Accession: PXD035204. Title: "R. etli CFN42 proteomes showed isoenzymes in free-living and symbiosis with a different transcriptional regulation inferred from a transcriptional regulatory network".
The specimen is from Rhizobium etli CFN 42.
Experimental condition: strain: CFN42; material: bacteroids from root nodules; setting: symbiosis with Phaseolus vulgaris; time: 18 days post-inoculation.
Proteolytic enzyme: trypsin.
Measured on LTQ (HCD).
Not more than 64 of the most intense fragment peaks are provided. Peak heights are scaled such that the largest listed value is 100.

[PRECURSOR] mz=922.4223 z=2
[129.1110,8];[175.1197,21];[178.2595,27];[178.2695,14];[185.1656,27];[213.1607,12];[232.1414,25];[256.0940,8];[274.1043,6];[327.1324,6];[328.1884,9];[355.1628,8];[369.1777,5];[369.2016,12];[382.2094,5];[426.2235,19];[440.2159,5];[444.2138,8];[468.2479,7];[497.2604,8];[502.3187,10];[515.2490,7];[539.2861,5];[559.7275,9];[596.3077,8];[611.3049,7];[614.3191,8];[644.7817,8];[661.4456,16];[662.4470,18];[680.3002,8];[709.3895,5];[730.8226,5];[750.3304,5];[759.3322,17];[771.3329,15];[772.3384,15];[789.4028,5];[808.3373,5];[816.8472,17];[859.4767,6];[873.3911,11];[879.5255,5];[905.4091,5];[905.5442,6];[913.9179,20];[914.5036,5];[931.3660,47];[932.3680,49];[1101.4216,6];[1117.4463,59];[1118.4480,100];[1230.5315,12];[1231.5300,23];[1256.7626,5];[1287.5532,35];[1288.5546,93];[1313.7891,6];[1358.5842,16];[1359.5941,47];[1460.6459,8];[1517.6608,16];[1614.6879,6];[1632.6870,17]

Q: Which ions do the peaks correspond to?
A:
| m/z | ion |
|---|---|
| 175.1197 | y1+ |
| 232.1414 | y2+ |
| 369.2016 | y3+ |
| 426.2235 | y4+ |
| 497.2604 | y5+ |
| 611.3049 | y6+ |
| 771.3329 | y7+ |
| 931.3660 | y8+ |
| 1117.4463 | y9+ |
| 1230.5315 | y10+ |
| 1287.5532 | y11+ |
| 1358.5842 | y12+ |
| 213.1607 | b2+ |
| 328.1884 | b3+ |
| 614.3191 | b7+ |
| 468.2479 | b5-H2O+ |
| 539.2861 | b6-H2O+ |
| 596.3077 | b7-H2O+ |
| 709.3895 | b8-H2O+ |
| 185.1656 | a2+ |
| 913.9179 | parent-NH3++ |
| 256.0940 | int(DGT-H2O) |
| 274.1043 | int(DGT) |
| 932.3680 | y8+ M+1 |

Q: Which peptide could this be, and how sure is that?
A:
* VLDGTAGLWC(cam)C(cam)NAGHGR (99%)

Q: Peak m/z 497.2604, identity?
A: mz=497.2604; ion=y5+; description=the last 5 residues (AGHGR), charge 1+

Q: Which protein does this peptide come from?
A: Probable beta-alanine-pyruvate aminotransferase protein (RHE_PF00434, Q2JYL2), residues 48 to 64.

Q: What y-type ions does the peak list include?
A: y1, y2, y3, y4, y5, y6, y7, y8, y9, y10, y11 and y12.